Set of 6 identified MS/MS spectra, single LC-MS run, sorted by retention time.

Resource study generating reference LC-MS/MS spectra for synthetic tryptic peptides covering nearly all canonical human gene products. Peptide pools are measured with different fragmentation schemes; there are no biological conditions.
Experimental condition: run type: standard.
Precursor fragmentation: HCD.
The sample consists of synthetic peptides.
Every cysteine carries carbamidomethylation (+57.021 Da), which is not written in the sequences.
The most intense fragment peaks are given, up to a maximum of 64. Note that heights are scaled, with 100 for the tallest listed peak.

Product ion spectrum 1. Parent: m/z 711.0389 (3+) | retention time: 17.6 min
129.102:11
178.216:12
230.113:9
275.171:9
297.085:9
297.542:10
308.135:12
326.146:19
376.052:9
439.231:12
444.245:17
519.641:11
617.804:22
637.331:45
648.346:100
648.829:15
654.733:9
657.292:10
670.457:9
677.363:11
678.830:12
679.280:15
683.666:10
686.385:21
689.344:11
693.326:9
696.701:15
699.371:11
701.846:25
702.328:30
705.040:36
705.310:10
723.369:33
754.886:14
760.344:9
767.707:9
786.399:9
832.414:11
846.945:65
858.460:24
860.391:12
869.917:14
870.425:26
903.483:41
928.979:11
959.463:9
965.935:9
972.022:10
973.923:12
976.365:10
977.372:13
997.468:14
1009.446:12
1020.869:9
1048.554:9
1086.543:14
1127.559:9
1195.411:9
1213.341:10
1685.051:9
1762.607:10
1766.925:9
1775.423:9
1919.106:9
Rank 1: TSHIGKPHPQSFQPAAATQK, 90%
Intensity explained: 45%
Peaks accounted for: 129.102 y1-H2O, 275.171 y2, 308.135 b3-H2O, 326.146 b3, 439.231 b4, 637.331 y12^2, 648.346 y18^3, 677.363 y19^3, 686.385 y7, 705.040 parent-H2O^3, 723.369 b13^2, 846.945 y16^2, 858.460 b8, 903.483 y17^2, 928.979 b18^2, 972.022 y18^2, 1048.554 y10

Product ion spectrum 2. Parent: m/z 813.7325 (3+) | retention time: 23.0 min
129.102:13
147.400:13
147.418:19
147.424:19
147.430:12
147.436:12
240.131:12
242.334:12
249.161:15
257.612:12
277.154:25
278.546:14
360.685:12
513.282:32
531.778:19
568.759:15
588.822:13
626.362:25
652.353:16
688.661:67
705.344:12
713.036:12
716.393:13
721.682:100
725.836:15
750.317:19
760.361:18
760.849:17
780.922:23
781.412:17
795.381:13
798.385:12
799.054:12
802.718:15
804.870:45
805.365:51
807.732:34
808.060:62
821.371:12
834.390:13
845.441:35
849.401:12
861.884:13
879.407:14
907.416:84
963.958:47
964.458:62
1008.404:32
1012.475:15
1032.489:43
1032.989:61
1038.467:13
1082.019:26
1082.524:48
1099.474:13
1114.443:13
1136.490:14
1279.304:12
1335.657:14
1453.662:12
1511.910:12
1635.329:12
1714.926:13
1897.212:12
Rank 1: YIVHLGQHNLQKEEGCEQTR, 99%
Intensity explained: 60%
Peaks accounted for: 249.161 a2, 277.154 b2, 513.282 b4, 531.778 b9^2, 568.759 y9^2, 626.362 b5, 652.353 b11^2, 688.661 y17^3, 716.393 b12^2, 721.682 y18^3, 750.317 y6, 780.922 b13^2, 807.732 parent-H2O^3, 808.060 parent-NH3^3, 845.441 b14^2, 907.416 y15^2, 963.958 y16^2, 964.458 y16^2 iso1, 1008.404 y8, 1032.489 y17^2, 1032.989 y17^2 iso1, 1082.019 y18^2, 1082.524 b18^2, 1136.490 y9

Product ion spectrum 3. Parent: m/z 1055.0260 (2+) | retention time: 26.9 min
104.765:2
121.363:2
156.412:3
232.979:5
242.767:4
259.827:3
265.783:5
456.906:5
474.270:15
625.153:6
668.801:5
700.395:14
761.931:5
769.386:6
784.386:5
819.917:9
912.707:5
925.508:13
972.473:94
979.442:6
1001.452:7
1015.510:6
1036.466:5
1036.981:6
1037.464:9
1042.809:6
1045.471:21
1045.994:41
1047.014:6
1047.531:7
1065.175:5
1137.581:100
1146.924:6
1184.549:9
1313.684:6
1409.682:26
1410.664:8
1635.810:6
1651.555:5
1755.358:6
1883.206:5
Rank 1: VLEETKGPAPDPSAQDELGR, 90%
Intensity explained: 57%
Peaks accounted for: 474.270 y4, 700.395 b6, 769.386 y15^2, 819.917 y16^2, 925.508 b9, 972.473 y9, 1137.581 b11, 1184.549 y11, 1409.682 y14, 1635.810 b16

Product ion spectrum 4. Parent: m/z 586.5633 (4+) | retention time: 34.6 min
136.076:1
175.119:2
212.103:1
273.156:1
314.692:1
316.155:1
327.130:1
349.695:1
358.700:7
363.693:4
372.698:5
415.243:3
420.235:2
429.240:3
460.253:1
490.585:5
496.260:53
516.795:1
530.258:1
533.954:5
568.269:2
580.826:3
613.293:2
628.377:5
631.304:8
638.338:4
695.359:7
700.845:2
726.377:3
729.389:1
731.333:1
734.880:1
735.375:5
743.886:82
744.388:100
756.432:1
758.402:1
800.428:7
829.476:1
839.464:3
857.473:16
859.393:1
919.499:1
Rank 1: ASDKQTLLPNDQLYQPLKDR, 99%
Intensity explained: 94%
Peaks accounted for: 136.076 immonium Y, 175.119 y1, 212.103 int PN, 314.692 y5^2, 316.155 b6^2, 327.130 int PND, 363.693 b7-H2O^2, 372.698 b7^2, 420.235 b8-H2O^2, 429.240 b8^2, 460.253 y7^2, 496.260 y12^3, 516.795 y8^2, 530.258 b5, 533.954 y13^3, 568.269 int PNDQL, 580.826 y9^2, 613.293 b6-H2O, 628.377 y5, 631.304 b6, 638.338 y10^2, 695.359 y11^2, 726.377 b7-H2O, 731.333 int PNDQLY, 734.880 y12-H2O^2, 735.375 y12-NH3^2, 743.886 y12^2, 744.388 b7, 756.432 y6, 800.428 y13^2, 829.476 a8, 839.464 b8-H2O, 857.473 b8, 919.499 y7

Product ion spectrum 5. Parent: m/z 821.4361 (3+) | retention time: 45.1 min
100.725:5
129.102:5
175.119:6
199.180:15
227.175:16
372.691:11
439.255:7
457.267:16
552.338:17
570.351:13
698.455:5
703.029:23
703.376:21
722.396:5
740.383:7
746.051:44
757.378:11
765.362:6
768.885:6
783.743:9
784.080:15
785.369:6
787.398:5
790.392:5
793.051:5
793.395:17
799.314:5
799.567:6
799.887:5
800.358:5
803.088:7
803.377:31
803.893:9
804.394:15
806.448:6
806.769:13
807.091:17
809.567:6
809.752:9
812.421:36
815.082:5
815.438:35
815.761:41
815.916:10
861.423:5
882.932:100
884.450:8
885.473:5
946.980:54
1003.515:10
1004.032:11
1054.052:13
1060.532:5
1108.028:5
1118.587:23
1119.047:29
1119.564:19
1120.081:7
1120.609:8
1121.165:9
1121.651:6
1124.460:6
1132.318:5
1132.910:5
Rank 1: LIETLKPFGVFEEEEELQRR, 90%
Intensity explained: 56%
Peaks accounted for: 175.119 y1, 199.180 a2, 227.175 b2, 439.255 b4-H2O, 457.267 b4, 552.338 b5-H2O, 570.351 b5, 698.455 b6, 703.029 y17^3, 746.051 y18^3, 783.743 y19^3, 784.080 y19^3 iso1, 812.421 y6-H2O, 815.438 parent-H2O^3, 815.761 parent-NH3^3, 882.932 y14^2, 946.980 y15^2, 1003.515 y16^2, 1054.052 y17^2, 1118.587 y18^2

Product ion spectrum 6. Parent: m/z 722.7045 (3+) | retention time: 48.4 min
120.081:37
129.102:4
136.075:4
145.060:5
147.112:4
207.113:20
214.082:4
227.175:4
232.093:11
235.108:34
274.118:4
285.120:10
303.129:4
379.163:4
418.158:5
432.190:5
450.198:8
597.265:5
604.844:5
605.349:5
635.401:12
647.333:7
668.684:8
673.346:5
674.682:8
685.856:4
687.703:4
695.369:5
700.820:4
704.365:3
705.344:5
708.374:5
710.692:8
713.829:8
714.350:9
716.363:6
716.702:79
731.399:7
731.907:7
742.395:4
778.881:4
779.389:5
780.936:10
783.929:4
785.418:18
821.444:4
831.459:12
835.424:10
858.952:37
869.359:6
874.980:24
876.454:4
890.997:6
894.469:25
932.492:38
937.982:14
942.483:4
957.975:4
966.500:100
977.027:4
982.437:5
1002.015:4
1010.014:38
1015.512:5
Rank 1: FSGSAFSSVFQSINPSTFKK, 90%
Intensity explained: 61%
Peaks accounted for: 120.081 immonium F, 129.102 y1-H2O, 145.060 int SG, 147.112 y1, 207.113 a2, 214.082 int SGS-H2O, 232.093 int SGS, 235.108 b2, 274.118 b3-H2O, 303.129 int SGSA, 379.163 b4, 432.190 b5-H2O, 450.198 b5, 597.265 b6, 716.702 parent-H2O^3, 785.418 y14^2, 821.444 y7, 858.952 y15^2, 894.469 y16^2, 937.982 y17^2, 957.975 y18-NH3^2, 966.500 y18^2, 1010.014 y19^2